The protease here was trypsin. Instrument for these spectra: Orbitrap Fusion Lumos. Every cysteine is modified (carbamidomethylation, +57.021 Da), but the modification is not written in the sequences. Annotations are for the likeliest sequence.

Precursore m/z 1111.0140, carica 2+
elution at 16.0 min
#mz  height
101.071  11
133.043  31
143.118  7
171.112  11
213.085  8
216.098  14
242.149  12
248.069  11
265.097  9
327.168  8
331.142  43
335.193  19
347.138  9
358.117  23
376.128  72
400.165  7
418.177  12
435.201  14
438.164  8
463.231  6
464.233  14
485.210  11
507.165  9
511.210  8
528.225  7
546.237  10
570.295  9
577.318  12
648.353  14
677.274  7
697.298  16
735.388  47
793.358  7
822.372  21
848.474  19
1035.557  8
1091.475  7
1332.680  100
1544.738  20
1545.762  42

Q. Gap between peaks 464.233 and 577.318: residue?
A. A gap of 113.085 fits leucine or isoleucine (L/I), residue mass 113.084.

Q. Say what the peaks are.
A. {"335.193": "y3 +STK", "464.233": "y4 +E", "577.318": "y5 +L", "648.353": "y6 +A", "735.388": "y7 +S", "848.474": "y8 +L", "1332.680": "y12", "1544.738": "y14 +PD", "171.112": "b2 +AV", "331.142": "b3 +C", "418.177": "b4 +S", "546.237": "b5 +Q", "677.274": "b6 +M", "400.165": "b4-H2O", "528.225": "b5-H2O", "143.118": "a2", "213.085": "internal PD", "216.098": "internal SQ", "248.069": "internal CS", "347.138": "internal VCS", "358.117": "internal CSQ-H2O", "376.128": "internal CSQ", "485.210": "internal PSNW", "507.165": "internal CSQM", "697.298": "internal PDPSNW", "101.071": "imm. Q", "133.043": "imm. C(cam)"}

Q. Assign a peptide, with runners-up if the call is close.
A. {"AVCSQMPDPSNWLSALESTK": "almost certain, 99%"}

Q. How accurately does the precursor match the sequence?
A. Theory gives m/z 1111.0168; the error is then -2.5 ppm.

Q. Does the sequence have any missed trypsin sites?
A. Zero.

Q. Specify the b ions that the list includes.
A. b2, b3, b4, b5 and b6.